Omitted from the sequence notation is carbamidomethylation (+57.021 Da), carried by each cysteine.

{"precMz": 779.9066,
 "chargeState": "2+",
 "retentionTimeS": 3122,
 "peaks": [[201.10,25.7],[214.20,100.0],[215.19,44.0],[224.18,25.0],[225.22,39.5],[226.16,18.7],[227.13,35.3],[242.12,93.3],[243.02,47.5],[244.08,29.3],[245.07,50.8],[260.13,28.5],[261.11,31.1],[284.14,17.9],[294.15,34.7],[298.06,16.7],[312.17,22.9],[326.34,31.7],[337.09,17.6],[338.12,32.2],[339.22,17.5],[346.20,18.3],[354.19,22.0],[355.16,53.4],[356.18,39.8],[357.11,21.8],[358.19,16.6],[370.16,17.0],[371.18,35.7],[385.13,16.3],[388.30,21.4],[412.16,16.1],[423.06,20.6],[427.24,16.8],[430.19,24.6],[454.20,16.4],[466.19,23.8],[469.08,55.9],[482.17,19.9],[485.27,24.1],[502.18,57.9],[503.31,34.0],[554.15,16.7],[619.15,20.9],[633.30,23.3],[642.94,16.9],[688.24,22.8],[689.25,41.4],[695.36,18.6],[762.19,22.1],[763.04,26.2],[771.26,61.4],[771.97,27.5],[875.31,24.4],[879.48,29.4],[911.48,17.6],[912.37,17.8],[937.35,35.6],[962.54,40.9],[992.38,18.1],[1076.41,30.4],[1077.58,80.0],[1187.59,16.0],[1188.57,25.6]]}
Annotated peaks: {"260.13": "y2", "388.30": "y3", "502.18": "y4", "688.24": "y5", "1076.41": "y8", "242.12": "b2", "355.16": "b3", "370.16": "y3-H2O", "485.27": "y4-NH3", "224.18": "b2-H2O", "337.09": "b3-H2O", "338.12": "b3-NH3", "466.19": "b4-NH3", "214.20": "a2", "771.26": "precursor-H2O++"}
Likeliest peptide: QLLQDSWWNQLK 99%
Molecular formula: C72H107N19O20
Calculated monoisotopic mass: 1557.7940 Da
Error: +3.0 ppm
Share of listed intensity explained: 31%
Bond coverage: 7 of 11
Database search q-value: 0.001
Protein: Uracil-DNA glycosylase (ung, P39615)
Protein positions: 3-14

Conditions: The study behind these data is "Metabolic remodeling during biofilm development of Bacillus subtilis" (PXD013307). The sample was sourced from Bacillus subtilis subsp. subtilis NCIB 3610 = ATCC 6051 = DSM 10. Recorded for this sample: strain: NCIB 3610; material: pellicle biofilm cells; time: 28 h. Enzyme: trypsin. Which fragmentation method? HCD. Fragment tolerance: 0.5 m/z.